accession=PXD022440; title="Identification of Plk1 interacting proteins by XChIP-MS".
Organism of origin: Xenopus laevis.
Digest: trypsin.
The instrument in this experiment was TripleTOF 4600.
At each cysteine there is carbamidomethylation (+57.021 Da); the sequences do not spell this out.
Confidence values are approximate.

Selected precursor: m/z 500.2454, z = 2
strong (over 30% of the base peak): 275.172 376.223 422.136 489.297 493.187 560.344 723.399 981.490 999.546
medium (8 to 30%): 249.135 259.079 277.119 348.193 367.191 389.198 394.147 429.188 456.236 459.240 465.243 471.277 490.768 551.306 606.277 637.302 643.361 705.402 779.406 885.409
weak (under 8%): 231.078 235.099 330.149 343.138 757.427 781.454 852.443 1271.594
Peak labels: b2-18 = 259.08; y3 = 275.17; int YAL = 348.19; y4 = 376.22; b3-18 = 422.14; y5 = 489.30; y6 = 560.34; y7-18 = 705.40; y7 = 723.40; y8-18 = 852.44
Hits:
1) EM(+15.99)YALTAGK	confident
Mods: oxidation on M2
Chemical formula: C43H70N10O15S
Calculated monoisotopic mass: 998.4743 Da
Mass error: +2.0 ppm
Neutral mass: 998.476 Da